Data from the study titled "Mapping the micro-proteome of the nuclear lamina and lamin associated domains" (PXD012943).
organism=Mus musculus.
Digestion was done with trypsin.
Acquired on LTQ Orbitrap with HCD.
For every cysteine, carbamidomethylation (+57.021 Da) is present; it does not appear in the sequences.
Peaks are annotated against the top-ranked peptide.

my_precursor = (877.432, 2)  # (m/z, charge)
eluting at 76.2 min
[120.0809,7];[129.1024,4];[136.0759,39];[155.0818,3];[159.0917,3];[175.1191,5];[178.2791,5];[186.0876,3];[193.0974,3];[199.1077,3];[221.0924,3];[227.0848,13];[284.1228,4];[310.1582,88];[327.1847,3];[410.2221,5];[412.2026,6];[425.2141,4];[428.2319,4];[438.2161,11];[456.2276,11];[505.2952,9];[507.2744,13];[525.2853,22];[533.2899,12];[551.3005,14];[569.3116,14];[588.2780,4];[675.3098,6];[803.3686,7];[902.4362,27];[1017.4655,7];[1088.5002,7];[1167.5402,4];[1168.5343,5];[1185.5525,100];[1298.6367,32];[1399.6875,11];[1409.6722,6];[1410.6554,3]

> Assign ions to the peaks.
y10 at 1185.5525, imm Y at 136.0759, y11 at 1298.6367, y7 at 902.4362, b3 at 569.3116, b3-H2O at 551.3005, y12 at 1399.6875, b2-H2O at 438.2161, b2 at 456.2276, y6 at 803.3686, y8 at 1017.4655, y9 at 1088.5002, y5 at 675.3098, y1 at 175.1191, y10-NH3 at 1168.5343, y10-H2O at 1167.5402, y3 at 425.2141, a2 at 428.2319, internal-PAD at 284.1228, y4 at 588.2780, a1 at 327.1847

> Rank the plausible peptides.
K[+226.0776]TLPADVQSYYSR
Certainty: 0.90

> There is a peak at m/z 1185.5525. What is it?
It is y10 at m/z 1185.5525: the last 10 residues (PADVQSYYSR), charge 1+.

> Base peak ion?
Peak at m/z 1185.5525, assigned y10: the last 10 residues (PADVQSYYSR), charge 1+.